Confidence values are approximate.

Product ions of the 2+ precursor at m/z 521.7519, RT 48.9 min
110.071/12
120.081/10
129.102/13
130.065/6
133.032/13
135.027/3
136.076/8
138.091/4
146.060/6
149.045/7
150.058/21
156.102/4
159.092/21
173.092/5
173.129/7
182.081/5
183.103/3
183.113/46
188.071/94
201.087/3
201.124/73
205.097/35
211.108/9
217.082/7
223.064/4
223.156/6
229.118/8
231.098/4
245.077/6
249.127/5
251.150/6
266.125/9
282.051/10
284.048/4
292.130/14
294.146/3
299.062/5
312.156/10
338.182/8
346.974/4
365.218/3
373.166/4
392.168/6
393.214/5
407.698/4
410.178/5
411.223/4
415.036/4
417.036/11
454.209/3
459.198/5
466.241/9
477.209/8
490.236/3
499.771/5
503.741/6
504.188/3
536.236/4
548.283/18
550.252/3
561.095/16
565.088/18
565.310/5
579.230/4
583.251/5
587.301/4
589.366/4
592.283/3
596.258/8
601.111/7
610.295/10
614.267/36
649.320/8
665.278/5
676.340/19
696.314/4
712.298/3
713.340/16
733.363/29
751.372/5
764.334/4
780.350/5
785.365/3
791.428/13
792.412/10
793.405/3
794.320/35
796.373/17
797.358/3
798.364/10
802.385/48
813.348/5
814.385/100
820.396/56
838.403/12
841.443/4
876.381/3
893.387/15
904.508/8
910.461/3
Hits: {"EVTVHQGSW": 0.99}
Mods: none; Formula: C46H67N13O15; Calculated mass: 1041.4880 Da; Explained intensity: 46%; Backbone bonds with an ion: 6 of 8; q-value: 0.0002; Order not fixed by the main ion series: E1-V2, Q6-G7
Annotation:
205.097	y1
292.130	y2
477.209	y4
614.267	y5
713.340	y6
814.385	y7
407.698	y7^2
229.118	b2
751.372	b7
838.403	b8
459.198	y4-H2O
596.258	y5-H2O
696.314	y6-NH3
796.373	y7-H2O
797.358	y7-NH3
211.108	b2-H2O
312.156	b3-H2O
411.223	b4-H2O
548.283	b5-H2O
676.340	b6-H2O
733.363	b7-H2O
820.396	b8-H2O
201.124	a2
266.125	HQ internal
338.182	TVH internal
410.178	HQGS internal
466.241	TVHQ internal
110.071	immonium H
159.092	immonium W

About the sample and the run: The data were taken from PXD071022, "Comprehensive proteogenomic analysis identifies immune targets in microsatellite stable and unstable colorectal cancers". Organism of origin: Homo sapiens. Recorded for this sample: material: primary tumor tissue (large intestine); clinical group: colorectal adenocarcinoma; extract: HLA class I peptides (W6/32 immunoprecipitation). The samples were not digested with a protease. MS used: Orbitrap Ascend.